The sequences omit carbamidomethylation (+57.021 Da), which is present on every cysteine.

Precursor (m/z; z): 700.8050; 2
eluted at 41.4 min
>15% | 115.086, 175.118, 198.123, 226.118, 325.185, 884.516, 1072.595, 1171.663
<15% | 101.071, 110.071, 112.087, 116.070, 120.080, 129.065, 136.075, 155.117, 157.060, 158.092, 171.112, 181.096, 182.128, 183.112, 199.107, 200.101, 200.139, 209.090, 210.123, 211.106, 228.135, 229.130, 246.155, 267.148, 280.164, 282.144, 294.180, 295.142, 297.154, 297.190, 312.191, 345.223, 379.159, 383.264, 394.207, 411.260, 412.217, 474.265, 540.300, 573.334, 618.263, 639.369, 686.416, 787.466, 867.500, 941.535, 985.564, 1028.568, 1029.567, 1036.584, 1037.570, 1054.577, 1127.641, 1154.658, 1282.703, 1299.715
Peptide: no peptide assigned
Precursor neutral mass: 1399.595 Da

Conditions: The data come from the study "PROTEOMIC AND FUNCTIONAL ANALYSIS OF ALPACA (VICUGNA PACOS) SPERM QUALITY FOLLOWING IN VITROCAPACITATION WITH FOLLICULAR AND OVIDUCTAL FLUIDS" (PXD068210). The sample was prepared from Vicugna pacos. Experimental condition: material: follicular fluid; time: preovulatory (7-9 mm follicles). The peptides result from digestion with trypsin. Instrument: Q Exactive; fragmentation: HCD.